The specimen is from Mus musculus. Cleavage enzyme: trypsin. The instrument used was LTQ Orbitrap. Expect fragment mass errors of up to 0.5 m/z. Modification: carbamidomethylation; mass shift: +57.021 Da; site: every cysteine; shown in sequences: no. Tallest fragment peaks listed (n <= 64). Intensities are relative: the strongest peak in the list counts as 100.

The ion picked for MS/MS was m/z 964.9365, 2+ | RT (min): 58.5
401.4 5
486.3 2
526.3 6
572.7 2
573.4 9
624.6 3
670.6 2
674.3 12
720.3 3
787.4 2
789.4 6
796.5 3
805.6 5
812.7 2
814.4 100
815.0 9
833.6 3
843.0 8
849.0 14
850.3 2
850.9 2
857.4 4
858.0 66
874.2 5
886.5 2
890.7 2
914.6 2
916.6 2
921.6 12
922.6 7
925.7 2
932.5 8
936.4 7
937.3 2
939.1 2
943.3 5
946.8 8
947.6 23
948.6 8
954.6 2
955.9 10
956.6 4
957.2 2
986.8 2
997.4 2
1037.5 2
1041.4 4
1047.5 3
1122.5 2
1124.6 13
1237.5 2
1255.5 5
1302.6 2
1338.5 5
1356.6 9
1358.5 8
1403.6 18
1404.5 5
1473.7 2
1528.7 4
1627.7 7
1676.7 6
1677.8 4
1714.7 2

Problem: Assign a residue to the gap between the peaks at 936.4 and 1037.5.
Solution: Observed difference: 101.1. Matching residue: threonine (T). Residue mass: 101.0.

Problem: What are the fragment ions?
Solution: 573.4 [y(4)+], 674.3 [y(5)+], 787.4 [b(8)-H2O+], 789.4 [y(6)+], 814.4 [y(14)++], 849.0 [y(15)-H2O++], 858.0 [y(15)++], 936.4 [y(7)+], 937.3 [y(7)+ iso1], 955.9 [prec-H2O++], 1037.5 [y(8)+], 1122.5 [b(11)-H2O+], 1124.6 [y(9)+], 1237.5 [b(12)-H2O+], 1255.5 [b(12)+], 1338.5 [b(13)-H2O+], 1356.6 [b(13)+], 1358.5 [y(11)+], 1627.7 [y(14)+], 1714.7 [y(15)+]

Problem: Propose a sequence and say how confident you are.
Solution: TLSPGDSFSTFDTPYCK(+6.02)
Match confidence: very strong

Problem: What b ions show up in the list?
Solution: b12 and b13.